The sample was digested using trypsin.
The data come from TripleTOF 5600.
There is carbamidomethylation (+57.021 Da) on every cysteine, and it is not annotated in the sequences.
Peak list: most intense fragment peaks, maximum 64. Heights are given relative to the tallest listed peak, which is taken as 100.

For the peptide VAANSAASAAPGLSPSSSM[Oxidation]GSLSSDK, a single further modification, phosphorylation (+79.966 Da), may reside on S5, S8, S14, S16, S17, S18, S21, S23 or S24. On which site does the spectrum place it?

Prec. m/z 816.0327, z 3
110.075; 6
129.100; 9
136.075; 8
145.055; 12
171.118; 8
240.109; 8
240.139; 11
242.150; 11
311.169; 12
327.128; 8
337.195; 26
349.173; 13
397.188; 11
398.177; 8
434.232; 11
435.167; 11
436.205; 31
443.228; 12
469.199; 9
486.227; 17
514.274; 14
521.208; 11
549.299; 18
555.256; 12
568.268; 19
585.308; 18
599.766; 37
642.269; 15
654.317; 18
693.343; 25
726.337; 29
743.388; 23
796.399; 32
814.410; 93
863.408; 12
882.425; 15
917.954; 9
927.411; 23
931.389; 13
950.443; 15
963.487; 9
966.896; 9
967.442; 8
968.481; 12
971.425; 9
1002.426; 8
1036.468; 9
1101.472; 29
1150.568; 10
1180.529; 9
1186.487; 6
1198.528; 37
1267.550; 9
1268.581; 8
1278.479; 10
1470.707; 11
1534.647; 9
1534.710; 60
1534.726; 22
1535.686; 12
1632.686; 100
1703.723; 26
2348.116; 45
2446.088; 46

y12²⁺ at 599.766, y11 at 1101.472 and y12 at 1198.528: consistent with S14, not with S16. There is a fit between y12²⁺ at 599.766, y11 at 1101.472 and y12 at 1198.528 and S14, and none between y12²⁺ at 599.766, y11 at 1101.472 and y12 at 1198.528 and S17. Localization to S14 is in line with y12²⁺ at 599.766, y11 at 1101.472 and y12 at 1198.528; localization to S18 is not. S14 is the site: VAANSAASAAPGLS[Phospho]PSSSM[Oxidation]GSLSSDK.

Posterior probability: 99%
Fragment ions: 242.15 b3 | 349.17 y3 | 435.17 int PGLS[Phospho] | 436.21 y4 | 443.23 b5 | 568.27 b7-NH3 | 585.31 b7 | 599.77 y12²⁺ | 654.32 b8-H2O | 693.34 y7 | 726.34 b9-NH3 | 796.40 b10-H2O | 814.41 b10 | 863.41 y9-CH4SO | 882.43 y19-H3PO4²⁺ | 927.41 y9 | 931.39 y19²⁺ | 950.44 y10-CH4SO | 968.48 b12 | 1002.43 y21²⁺ | 1101.47 y11 | 1180.53 y12-H2O | 1198.53 y12 | 1267.55 y13-H3PO4 | 1534.71 y16-H3PO4 | 1632.69 y16 | 1703.72 y17 | 2446.09 p